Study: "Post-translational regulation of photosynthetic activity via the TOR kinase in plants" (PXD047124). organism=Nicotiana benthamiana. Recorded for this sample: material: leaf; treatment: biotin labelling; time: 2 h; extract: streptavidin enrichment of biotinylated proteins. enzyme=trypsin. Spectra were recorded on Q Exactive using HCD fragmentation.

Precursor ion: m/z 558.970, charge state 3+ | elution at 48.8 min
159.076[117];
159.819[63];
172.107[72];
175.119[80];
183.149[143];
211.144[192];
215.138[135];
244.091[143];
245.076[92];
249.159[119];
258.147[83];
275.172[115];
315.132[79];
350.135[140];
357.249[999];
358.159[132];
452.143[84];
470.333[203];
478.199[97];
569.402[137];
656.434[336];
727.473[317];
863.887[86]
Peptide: GADAYIDELASVIPIK
Match confidence: 99%
Competing matches: none
Monoisotopic mass: 1673.8876 Da
Intensity explained: 81%
Backbone bonds with an ion: 8 of 15
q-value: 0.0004
Order not shown by the fragments: G1-D3, I6-L9, P14-K16
Ion assignments:
357.25 y3
470.33 y4
569.40 y5
656.43 y6
727.47 y7
244.09 b3
315.13 b4
478.20 b5
159.08 int AS
183.15 int IP-CO
211.14 int IP
245.08 int DE
258.15 int ASV
350.14 int DAY
358.16 int IDE